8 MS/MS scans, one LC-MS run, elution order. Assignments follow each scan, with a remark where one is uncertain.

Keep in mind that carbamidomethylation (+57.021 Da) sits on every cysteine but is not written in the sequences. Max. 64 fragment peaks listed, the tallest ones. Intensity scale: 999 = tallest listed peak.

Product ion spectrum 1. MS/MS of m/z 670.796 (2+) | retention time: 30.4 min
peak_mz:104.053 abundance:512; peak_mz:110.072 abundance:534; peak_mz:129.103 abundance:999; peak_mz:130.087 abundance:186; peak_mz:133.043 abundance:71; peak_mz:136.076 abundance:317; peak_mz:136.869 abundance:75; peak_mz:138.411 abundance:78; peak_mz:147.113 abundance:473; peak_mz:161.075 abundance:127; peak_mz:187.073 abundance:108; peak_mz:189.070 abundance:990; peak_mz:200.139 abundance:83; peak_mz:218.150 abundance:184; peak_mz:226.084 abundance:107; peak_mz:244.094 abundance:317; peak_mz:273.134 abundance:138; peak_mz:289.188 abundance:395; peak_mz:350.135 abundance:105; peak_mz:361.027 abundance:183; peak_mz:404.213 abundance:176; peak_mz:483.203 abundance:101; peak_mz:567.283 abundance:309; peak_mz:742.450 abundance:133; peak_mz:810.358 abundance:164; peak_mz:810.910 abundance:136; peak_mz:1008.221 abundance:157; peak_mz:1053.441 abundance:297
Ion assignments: 147.113 is y1, 218.150 is y2, 289.188 is y3, 404.213 is y4, 567.283 is y5, 810.358 is y7, 1053.441 is y9, 189.070 is b2, 129.103 is y1-H2O, 130.087 is y1-NH3, 200.139 is y2-H2O, 161.075 is a2, 187.073 is int. DA, 226.084 is int. NE-H2O, 244.094 is int. NE, 350.135 is int. YDA, 104.053 is Imm-M, 136.076 is Imm-Y
ID: MGVNENEYDAAK
Estimated probability: 99%
Modifications: none; Calculated monoisotopic mass: 1339.5714 Da; Precursor neutral mass: 1339.577 Da

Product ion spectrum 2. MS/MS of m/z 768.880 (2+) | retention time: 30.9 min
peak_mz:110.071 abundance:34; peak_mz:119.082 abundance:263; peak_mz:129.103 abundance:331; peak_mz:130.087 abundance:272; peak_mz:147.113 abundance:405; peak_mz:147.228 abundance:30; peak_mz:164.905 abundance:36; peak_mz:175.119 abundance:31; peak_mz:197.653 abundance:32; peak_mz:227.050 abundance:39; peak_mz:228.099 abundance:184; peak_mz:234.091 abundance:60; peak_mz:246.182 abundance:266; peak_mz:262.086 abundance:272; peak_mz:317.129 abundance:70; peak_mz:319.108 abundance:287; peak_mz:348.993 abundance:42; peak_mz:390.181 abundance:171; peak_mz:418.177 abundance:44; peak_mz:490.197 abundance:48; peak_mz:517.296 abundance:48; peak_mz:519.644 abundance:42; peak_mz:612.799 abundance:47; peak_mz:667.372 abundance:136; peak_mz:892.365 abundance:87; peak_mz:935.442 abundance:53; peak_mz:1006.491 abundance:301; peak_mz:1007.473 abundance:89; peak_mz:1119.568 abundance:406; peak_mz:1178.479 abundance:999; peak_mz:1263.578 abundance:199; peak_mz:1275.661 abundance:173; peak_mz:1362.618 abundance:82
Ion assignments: 147.113 is y1, 246.182 is y2, 1006.491 is y10, 1119.568 is y11, 1275.661 is y13, 262.086 is b2, 319.108 is b3, 418.177 is b4, 892.365 is b8, 490.197 is b9^2+, 1178.479 is b12, 129.103 is y1-H2O, 130.087 is y1-NH3, 234.091 is a2, 390.181 is a4, 317.129 is int. CGV, 110.071 is Imm-H
ID: TCGVISHDSAAGIVK with a sodium ion in place of a proton (+21.982 Da) (unlocalised)
Estimated probability: 90%
Protein: Aldehyde-alcohol dehydrogenase (adhE, A0A0B7H3C5); Position in protein: 85-99; Precursor neutral mass: 1535.745 Da

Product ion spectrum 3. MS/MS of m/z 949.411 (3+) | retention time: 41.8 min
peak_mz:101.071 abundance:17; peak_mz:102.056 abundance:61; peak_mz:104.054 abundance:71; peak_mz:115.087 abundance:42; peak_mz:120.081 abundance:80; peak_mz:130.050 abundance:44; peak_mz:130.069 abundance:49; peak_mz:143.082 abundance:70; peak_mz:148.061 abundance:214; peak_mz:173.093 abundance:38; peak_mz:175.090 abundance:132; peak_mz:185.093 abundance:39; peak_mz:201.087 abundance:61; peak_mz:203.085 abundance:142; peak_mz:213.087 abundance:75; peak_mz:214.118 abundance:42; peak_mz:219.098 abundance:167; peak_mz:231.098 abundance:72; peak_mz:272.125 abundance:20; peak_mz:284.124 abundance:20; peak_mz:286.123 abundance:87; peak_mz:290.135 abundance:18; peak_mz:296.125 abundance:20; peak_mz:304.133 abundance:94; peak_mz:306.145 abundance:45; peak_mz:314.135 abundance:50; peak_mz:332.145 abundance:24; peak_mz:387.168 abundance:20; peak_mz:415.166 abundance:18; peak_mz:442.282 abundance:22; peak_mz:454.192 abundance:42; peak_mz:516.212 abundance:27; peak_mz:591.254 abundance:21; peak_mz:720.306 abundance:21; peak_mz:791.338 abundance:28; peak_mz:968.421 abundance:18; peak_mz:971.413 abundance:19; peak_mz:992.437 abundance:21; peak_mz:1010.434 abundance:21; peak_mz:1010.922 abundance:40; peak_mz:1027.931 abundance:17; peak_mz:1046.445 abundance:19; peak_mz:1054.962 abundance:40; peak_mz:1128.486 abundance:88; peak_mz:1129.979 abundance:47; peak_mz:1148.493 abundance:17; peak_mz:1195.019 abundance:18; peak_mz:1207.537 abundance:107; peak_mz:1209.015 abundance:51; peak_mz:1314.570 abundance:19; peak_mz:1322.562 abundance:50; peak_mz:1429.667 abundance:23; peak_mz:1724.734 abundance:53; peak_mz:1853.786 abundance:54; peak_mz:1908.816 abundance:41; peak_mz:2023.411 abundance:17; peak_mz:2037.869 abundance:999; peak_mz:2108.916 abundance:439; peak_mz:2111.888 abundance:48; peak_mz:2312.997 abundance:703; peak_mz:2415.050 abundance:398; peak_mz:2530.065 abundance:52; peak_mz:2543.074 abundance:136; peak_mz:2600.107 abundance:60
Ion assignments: 148.061 is y1, 219.098 is y2, 290.135 is y3, 1429.667 is y15, 1724.734 is y18, 1853.786 is y19, 2037.869 is y21, 2108.916 is y22, 1054.962 is y22^2+, 1128.486 is y23^2+, 2312.997 is y24, 1207.537 is y25^2+, 2543.074 is y26, 1322.562 is y27^2+, 203.085 is b2, 304.133 is b3, 591.254 is b6, 2415.050 is b24, 1314.570 is b27^2+, 130.050 is y1-H2O, 201.087 is y2-H2O, 272.125 is y3-H2O, 1010.434 is y21-H2O^2+, 1010.922 is y21-NH3^2+, 1046.445 is y22-NH3^2+, 1148.493 is y24-NH3^2+, 286.123 is b3-H2O, 415.166 is b4-H2O, 516.212 is b5-H2O, 720.306 is b7-H2O, 791.338 is b8-H2O, 175.090 is a2, 115.087 is int. AA-CO, 143.082 is int. AA, 173.093 is int. AT, 185.093 is int. PS, 213.087 is int. TE-H2O, 214.118 is int. AAA, 231.098 is int. TE, 296.125 is int. PSE-H2O, 306.145 is int. TGF, 314.135 is int. PSE, 332.145 is int. TET, 101.071 is Imm-Q, 102.056 is Imm-E, 104.054 is Imm-M, 120.081 is Imm-F
ID: MATETGFAPSEGSEAAREQGGQAEAAAAE and a sodium ion in place of a proton (+21.982 Da), position not fixed by the fragments
Estimated probability: 90%
Protein: Flagellar filament outer layer protein (flaA, A0A0B7GZY3); Position in protein: 332-360; Precursor neutral mass: 2845.211 Da

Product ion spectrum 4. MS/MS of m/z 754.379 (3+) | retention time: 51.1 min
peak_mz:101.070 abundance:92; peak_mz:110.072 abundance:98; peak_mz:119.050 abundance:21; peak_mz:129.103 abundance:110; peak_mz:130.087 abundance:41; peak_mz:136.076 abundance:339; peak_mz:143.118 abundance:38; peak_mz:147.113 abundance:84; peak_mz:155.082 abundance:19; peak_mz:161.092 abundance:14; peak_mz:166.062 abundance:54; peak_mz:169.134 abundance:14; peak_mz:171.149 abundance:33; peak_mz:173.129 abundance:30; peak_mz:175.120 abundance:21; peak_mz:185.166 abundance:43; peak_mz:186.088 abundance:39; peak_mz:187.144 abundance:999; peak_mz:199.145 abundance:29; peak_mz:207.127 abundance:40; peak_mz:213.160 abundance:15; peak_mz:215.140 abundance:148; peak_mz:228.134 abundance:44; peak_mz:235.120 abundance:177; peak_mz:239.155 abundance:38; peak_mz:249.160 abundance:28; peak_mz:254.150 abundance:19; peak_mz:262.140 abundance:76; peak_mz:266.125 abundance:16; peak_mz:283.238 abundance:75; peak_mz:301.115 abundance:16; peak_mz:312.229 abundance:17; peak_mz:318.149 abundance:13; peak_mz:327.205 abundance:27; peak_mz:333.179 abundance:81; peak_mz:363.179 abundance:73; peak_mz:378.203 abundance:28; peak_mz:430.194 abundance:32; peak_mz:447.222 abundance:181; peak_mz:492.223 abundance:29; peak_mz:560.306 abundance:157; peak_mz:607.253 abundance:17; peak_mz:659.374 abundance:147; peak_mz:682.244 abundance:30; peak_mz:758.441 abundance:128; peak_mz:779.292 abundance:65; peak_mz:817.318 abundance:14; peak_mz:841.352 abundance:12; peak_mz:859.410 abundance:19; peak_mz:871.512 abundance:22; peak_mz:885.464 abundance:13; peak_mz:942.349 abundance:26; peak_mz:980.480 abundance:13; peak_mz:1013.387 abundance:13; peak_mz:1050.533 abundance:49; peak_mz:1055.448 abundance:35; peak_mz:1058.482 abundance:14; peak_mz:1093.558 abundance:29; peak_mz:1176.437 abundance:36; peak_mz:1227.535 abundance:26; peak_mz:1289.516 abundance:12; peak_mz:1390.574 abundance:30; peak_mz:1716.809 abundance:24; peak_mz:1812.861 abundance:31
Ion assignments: 147.113 is y1, 262.140 is y2, 333.179 is y3, 447.222 is y4, 560.306 is y5, 659.374 is y6, 758.441 is y7, 1812.861 is y16, 215.140 is b2, 378.203 is b3, 1227.535 is b11, 129.103 is y1-H2O, 130.087 is y1-NH3, 430.194 is y4-NH3, 187.144 is a2, 171.149 is int. VV-CO, 185.166 is int. IV-CO, 186.088 is int. NA, 199.145 is int. VV, 207.127 is int. PH-CO, 213.160 is int. IV, 228.134 is int. IN, 235.120 is int. PH, 266.125 is int. HQ, 301.115 is int. NAD, 312.229 is int. IVV, 327.205 is int. VIN, 363.179 is int. PHQ, 492.223 is int. PHQE, 607.253 is int. PHQEN[+0.9840], 101.070 is Imm-Q, 110.072 is Imm-H, 136.076 is Imm-Y
ID: TIYAPHQEN[+0.9840]GDYIVVINADK
Estimated probability: 95%
Modifications: deamidation on N9; Calculated monoisotopic mass: 2260.1012 Da; Protein: Large ribosomal subunit protein uL13 (rplM, A0A0B7GQB7); Position in protein: 42-61; Precursor neutral mass: 2260.115 Da

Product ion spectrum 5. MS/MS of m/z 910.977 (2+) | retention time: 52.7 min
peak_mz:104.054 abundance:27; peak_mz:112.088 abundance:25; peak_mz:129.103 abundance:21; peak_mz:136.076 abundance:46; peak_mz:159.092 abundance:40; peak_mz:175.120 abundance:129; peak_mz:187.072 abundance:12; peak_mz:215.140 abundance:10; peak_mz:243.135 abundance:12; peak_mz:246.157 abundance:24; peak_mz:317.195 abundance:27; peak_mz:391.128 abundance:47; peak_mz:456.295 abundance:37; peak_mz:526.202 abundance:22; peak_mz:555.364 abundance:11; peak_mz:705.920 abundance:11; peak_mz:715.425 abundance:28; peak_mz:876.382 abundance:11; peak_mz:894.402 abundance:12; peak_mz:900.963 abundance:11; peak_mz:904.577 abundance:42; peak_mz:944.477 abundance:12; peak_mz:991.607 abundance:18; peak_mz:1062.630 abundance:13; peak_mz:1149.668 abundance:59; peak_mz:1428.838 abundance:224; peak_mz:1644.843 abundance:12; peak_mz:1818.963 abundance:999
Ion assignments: 175.120 is y1, 246.157 is y2, 456.295 is y4, 555.364 is y5, 1428.838 is y13, 391.128 is b4, 1644.843 is b16, 904.577 is y8-NH3, 991.607 is y9-NH3, 1149.668 is y11-NH3, 705.920 is y13-H2O^2+, 1818.963 is parent, 104.054 is Imm-M, 112.088 is Imm-R-NH3, 136.076 is Imm-Y
ID: SGMDYVSASPLRVPIAR via the M+2 peak
Estimated probability: 90%
Modifications: none; Calculated monoisotopic mass: 1817.9458 Da; Protein: Pyruvate, phosphate dikinase (ppdK, A0A0B7GVS2); Position in protein: 867-883; Precursor neutral mass: 1819.939 Da (M+2 peak)

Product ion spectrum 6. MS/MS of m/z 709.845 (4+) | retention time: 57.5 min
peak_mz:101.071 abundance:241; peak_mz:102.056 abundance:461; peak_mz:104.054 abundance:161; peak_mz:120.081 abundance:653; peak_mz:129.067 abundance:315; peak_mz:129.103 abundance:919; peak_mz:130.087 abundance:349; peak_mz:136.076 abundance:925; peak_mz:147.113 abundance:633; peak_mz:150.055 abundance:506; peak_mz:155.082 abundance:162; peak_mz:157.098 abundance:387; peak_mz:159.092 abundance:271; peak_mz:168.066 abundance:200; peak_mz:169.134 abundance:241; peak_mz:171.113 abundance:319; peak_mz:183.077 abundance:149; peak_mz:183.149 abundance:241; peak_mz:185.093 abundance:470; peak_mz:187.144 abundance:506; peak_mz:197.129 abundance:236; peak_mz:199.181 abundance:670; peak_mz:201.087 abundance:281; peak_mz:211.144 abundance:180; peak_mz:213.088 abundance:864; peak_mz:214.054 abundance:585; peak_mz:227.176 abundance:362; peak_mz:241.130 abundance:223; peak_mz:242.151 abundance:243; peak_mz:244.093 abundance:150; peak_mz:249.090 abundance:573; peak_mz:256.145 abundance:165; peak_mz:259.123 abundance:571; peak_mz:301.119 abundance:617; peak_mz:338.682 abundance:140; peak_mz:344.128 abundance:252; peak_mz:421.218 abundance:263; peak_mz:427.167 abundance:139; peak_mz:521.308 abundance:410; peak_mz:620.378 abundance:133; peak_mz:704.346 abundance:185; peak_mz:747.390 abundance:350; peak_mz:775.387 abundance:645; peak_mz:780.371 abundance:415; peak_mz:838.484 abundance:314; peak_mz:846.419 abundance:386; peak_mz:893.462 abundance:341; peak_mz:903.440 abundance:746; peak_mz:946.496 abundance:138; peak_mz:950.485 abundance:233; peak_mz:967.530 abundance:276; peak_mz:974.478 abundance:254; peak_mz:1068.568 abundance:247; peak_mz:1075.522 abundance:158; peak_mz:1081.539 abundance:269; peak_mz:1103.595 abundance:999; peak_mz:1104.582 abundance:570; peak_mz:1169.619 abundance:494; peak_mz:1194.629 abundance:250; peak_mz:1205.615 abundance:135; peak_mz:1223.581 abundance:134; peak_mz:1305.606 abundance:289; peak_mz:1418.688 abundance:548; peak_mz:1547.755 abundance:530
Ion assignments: 147.113 is y1, 780.371 is y6, 893.462 is y7, 1103.595 is y9, 1547.755 is y13, 421.218 is b3, 704.346 is b5, 775.387 is b6, 846.419 is b7, 903.440 is b8, 974.478 is b9, 129.103 is y1-H2O, 130.087 is y1-NH3, 241.130 is b2-NH3, 747.390 is a6, 344.128 is int. PDM, 102.056 is Imm-E, 104.054 is Imm-M, 136.076 is Imm-Y, 159.092 is Imm-W
ID: TRYPWAAGAEAN[+0.9840]PDMTPIIKENMMK
Estimated probability: 85%
Alternatives: anything else (confidence 15%)
Modifications: deamidation on N12; Calculated monoisotopic mass: 2835.3394 Da; Protein: ABC transporter, solute-binding protein (FUT82_03720, A0A0B7H298); Position in protein: 374-398; Precursor neutral mass: 2835.351 Da

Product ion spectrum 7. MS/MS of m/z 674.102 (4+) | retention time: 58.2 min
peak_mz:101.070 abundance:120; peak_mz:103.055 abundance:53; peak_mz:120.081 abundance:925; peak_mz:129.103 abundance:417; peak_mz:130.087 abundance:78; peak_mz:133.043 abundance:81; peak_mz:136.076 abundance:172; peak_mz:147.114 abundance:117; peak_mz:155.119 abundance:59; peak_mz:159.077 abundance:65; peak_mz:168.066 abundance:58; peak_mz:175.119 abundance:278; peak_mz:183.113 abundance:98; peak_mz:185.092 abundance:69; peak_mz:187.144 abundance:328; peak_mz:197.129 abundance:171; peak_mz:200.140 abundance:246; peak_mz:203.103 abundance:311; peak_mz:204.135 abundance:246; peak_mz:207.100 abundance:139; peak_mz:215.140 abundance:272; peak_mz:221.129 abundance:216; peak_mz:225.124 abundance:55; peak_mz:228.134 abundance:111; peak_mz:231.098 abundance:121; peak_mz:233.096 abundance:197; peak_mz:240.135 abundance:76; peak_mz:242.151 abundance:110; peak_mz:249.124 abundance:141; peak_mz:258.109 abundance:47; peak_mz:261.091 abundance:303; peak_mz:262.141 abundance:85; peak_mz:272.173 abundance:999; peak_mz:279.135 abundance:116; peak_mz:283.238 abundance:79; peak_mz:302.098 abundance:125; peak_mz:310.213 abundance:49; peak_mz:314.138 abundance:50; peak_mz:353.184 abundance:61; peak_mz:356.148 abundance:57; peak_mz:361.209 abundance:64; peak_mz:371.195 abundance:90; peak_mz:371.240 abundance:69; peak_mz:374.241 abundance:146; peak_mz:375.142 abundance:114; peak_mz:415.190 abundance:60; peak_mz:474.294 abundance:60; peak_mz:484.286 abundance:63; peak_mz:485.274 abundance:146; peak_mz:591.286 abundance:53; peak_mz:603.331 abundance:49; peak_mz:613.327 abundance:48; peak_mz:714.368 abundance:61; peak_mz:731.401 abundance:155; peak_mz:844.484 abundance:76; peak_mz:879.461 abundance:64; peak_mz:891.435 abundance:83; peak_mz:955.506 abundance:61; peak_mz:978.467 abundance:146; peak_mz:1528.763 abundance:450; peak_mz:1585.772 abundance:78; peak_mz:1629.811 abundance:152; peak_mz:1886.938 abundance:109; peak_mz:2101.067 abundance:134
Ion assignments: 175.119 is y1, 1528.763 is y12, 1629.811 is y13, 879.461 is y14^2+, 1886.938 is y15, 2101.067 is y17, 231.098 is b2, 415.190 is y6-NH3^2+, 314.138 is b3-H2O, 203.103 is a2, 356.148 is int. PEE, 101.070 is Imm-Q, 120.081 is Imm-F
ID: TETFITLEKTPEEIITEEQERR via the M+1 peak
Estimated probability: 90%
Modifications: none; Calculated monoisotopic mass: 2691.3603 Da; Precursor neutral mass: 2692.379 Da (M+1 peak)

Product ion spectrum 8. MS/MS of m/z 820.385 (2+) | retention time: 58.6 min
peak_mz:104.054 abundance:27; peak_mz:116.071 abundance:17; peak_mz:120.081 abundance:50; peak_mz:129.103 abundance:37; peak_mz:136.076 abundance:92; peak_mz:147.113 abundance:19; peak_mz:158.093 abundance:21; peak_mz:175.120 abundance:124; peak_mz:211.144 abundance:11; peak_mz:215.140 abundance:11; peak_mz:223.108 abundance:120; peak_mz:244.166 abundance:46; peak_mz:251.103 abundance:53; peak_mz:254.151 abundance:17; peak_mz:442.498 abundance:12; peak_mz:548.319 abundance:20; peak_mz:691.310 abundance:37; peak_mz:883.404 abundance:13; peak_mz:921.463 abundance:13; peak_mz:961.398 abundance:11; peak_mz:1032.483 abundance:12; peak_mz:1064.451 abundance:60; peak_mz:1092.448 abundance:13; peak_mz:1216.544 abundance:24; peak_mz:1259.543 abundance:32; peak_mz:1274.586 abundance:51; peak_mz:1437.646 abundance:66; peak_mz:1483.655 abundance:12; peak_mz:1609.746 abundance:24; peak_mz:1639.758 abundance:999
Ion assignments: 175.120 is y1, 548.319 is y4, 921.463 is y8, 251.103 is b2, 961.398 is b9, 1092.448 is b10, 158.093 is y1-NH3, 1259.543 is y11-NH3, 223.108 is a2, 1064.451 is a10, 1639.758 is parent, 104.054 is Imm-M, 120.081 is Imm-F, 136.076 is Imm-Y
ID: SYIGFEGGQMPLYR and a sodium ion in place of a proton (+21.982 Da), position not fixed by the fragments
Estimated probability: 40%
Alternatives: anything else (confidence 60%)
Precursor neutral mass: 1638.755 Da

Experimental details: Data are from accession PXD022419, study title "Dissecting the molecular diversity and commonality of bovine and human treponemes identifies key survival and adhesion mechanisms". Sample conditions: material: cell pellet. Proteolytic enzyme: trypsin. Spectrometer: Q Exactive.